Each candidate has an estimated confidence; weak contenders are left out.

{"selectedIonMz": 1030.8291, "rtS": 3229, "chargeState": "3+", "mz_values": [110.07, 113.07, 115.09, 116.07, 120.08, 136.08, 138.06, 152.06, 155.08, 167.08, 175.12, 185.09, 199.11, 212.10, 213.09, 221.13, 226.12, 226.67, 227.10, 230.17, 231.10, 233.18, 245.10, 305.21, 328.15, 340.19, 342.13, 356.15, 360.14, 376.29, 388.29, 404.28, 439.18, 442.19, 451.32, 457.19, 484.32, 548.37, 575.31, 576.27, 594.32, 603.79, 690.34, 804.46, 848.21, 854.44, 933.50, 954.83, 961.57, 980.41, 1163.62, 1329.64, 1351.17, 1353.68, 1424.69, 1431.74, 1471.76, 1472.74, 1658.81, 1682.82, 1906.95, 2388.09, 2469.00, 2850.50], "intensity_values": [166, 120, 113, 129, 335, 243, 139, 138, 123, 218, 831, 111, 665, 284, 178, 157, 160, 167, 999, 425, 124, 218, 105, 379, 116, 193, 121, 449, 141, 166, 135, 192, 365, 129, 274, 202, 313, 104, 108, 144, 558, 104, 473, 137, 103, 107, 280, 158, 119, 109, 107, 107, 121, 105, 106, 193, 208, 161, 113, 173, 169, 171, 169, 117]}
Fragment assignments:
mz,ion
175.12,y1 +R
484.32,y4 +PVI
594.32,b3 +[TMTpro]-SAM
804.46,b5 +PI
933.50,b6 +E
1163.62,b8 +VM
1424.69,b10 +M[Oxidation]N
110.07,H immonium
305.21,whole tag
Call: [TMTpro]-SAMPIEVMM[Oxidation]NETAQQNMENHPVIR
Chance of being right: 60%
Could also be: [TMTpro]-SAMPIEVMMNETAQQNM[Oxidation]ENHPVIR, 25%; [TMTpro]-SAMPIEVM[Oxidation]MNETAQQNMENHPVIR, 5%
Taxon: Homo sapiens

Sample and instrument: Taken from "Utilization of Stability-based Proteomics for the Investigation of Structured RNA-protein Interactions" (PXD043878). Sample organism: Homo sapiens. Recorded for this sample: strain: LNCaP; material: nuclear lysate. The digest was prepared with trypsin. Instrument: Orbitrap Exploris 480 (fragmentation by HCD).